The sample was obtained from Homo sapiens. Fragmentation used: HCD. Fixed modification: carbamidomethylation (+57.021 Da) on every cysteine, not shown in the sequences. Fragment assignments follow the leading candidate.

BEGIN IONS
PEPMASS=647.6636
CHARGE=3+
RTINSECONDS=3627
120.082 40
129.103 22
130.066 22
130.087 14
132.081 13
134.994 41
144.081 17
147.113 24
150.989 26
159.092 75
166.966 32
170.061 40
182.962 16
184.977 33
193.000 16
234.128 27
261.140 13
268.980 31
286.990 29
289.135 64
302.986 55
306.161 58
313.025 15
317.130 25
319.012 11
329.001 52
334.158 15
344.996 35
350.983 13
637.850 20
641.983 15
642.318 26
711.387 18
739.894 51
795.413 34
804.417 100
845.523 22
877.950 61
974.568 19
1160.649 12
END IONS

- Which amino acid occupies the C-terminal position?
  The residue is threonine (T).

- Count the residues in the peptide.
  Its length is 16 residues.

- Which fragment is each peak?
  804.42 [y14++]; 159.09 [imm W]; 877.95 [y15++]; 306.16 [a2]; 739.89 [y13++]; 120.08 [imm F]; 795.41 [y14-H2O++]; 642.32 [precursor-NH3+++ M+1]; 845.52 [y8]; 637.85 [y11++]; 974.57 [y9]; 711.39 [y12++]; 641.98 [precursor-NH3+++]; 334.16 [b2]; 1160.65 [y10]

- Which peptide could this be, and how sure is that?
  {"WFEGFNWEGLRKGTLT": 0.99}

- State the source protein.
  cGMP-dependent protein kinase 1 (PRKG1, Q13976), residues 618 to 633.

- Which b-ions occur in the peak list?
  b2.